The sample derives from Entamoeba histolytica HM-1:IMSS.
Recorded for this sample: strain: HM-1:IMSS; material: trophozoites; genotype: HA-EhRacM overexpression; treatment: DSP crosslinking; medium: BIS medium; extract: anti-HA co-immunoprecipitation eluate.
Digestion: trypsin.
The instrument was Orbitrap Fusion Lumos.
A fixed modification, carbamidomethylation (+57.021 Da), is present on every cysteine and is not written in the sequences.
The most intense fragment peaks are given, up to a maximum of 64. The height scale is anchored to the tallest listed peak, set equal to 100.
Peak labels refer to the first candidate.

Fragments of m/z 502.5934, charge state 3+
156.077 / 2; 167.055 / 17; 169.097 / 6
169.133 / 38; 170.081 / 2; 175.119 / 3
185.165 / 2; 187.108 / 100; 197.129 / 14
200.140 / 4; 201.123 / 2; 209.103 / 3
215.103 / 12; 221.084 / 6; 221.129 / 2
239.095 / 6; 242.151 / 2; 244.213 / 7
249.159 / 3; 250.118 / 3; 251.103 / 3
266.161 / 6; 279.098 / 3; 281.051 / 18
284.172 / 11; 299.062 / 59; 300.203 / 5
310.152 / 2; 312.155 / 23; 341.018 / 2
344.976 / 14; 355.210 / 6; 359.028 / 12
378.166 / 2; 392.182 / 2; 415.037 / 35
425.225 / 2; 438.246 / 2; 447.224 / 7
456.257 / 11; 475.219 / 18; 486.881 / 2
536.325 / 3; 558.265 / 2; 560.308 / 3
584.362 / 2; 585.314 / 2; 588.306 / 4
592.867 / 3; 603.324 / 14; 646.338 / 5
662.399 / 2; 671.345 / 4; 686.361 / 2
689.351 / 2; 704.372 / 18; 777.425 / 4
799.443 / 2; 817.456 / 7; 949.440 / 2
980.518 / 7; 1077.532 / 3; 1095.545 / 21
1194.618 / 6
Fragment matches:
284.172  y2 +HK
355.210  y3 +A
456.257  y4 +T
603.324  y5 +F
704.372  y6 +T
817.456  y7 +L
980.518  y8 +Y
1095.545  y9 +D
1194.618  y10 +V
646.338  y11(2+) +P
215.103  b2 +DV
312.155  b3 +P
266.161  y2-18
438.246  y4-18
585.314  y5-18
686.361  y6-18
799.443  y7-18
1077.532  y9-18
187.108  a2
169.133  VP-28 internal
197.129  VP internal
209.103  AH internal
251.103  DY-28 internal
279.098  DY internal
310.152  TAH internal
378.166  VDY internal
392.182  DYL internal
475.219  PVDY internal
588.306  PVDYL internal
689.351  PVDYLT internal
ID: DVPVDYLTFTAHK
How sure: 99%
Close rivals: nothing close
Mods: none; Elemental formula: C70H104N16O21; Calculated mass: 1504.7562 Da; Mass error: +1.4 ppm; Matched intensity: 58%; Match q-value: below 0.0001; From protein: cysteine desulfurase (EHI_136380, A0A8U0WPM8)